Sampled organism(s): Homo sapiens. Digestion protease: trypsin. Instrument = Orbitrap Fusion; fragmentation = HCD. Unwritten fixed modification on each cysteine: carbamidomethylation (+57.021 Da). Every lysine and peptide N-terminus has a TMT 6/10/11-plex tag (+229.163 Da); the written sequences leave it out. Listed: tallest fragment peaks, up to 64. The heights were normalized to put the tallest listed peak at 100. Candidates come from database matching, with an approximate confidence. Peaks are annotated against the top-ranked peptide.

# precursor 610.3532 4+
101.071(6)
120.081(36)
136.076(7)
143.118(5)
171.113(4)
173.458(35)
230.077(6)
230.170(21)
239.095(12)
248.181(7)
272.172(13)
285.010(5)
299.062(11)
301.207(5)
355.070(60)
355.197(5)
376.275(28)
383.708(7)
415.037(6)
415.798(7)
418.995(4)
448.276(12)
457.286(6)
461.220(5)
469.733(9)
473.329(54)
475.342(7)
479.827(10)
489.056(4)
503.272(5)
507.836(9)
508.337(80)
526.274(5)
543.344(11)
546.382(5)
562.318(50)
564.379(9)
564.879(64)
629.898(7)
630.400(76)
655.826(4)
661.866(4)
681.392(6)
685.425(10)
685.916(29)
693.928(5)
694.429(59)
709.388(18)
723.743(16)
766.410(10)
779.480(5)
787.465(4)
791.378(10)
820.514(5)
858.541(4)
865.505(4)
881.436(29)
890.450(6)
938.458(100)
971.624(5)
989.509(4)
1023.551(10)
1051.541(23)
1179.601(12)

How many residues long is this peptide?
Length: 16 residues.

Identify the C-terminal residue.
Lysine, i.e. K.

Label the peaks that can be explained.
376.275 is y1, 473.329 is y2, 415.798 is y3++, 479.827 is y4++, 508.337 is y5++, 564.879 is y6++, 630.400 is y7++, 694.429 is y8++, 779.480 is y10++, 865.505 is y12++, 301.207 is b1, 448.276 is b2, 562.318 is b3, 709.388 is b4, 766.410 is b5, 881.436 is b6, 938.458 is b7, 1051.541 is b8, 1179.601 is b9, 685.916 is y8-NH3++, 1023.551 is b15-NH3++, 681.392 is a4, 143.118 is GL-CO internal, 171.113 is GL internal, 230.077 is GN(deam)G internal, 543.344 is GQK internal, 101.071 is imm(Q), 120.081 is imm(F), 230.170 is intact tag

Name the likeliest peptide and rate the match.
AFNFGN(deam)GLQMLGQKPK (99%)

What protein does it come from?
Fatty acid CoA ligase Acsl3 (ACSL3, O95573), residues 144 to 159.

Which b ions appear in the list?
b1, b2, b3, b4, b5, b6, b7, b8 and b9.

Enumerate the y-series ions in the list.
y1, y2, y3, y4, y5, y6, y7, y8, y10 and y12.

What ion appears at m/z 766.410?
The ion at m/z 766.410 is b5, corresponding to the first 5 residues (AFNFG), charge 1+.